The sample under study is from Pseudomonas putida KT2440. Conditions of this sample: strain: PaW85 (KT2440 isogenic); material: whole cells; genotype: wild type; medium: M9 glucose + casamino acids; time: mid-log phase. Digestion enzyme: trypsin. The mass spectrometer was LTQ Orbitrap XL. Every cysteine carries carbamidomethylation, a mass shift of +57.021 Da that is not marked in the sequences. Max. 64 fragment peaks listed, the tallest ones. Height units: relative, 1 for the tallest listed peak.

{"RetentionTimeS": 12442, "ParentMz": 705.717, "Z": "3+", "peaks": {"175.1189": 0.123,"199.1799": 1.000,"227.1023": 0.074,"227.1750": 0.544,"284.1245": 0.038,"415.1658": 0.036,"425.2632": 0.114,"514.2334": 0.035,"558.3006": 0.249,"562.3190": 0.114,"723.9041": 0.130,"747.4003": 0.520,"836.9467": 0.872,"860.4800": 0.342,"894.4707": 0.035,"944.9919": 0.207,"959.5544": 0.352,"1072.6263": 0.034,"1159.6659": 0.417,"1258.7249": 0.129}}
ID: LLTDPEGMVSIVLGQHHIR
Reliability: 99%
Other contenders: n/a
Mods: none; Calculated monoisotopic mass: 2114.1306 Da; Matched intensity: 95%; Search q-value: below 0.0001; Protein match: Beta sliding clamp (dnaN, P0A120); Location: 207-225; Species: Pseudomonas putida; Measured neutral mass: 2114.129 Da; Order not fixed by the main ion series: P5-E6, G7-M8, G14-Q15, H17-I18
Identified fragments: 175.1189 y1, 199.1799 a2, 227.1023 int. PE, 227.1750 b2, 284.1245 int. PEG, 415.1658 int. PEGM, 425.2632 y3, 514.2334 int. PEGMV, 562.3190 y4, 723.9041 y13++, 747.4003 y6, 836.9467 y15++, 860.4800 y7, 894.4707 y16++, 944.9919 y17++, 959.5544 y8, 1072.6263 y9, 1159.6659 y10, 1258.7249 y11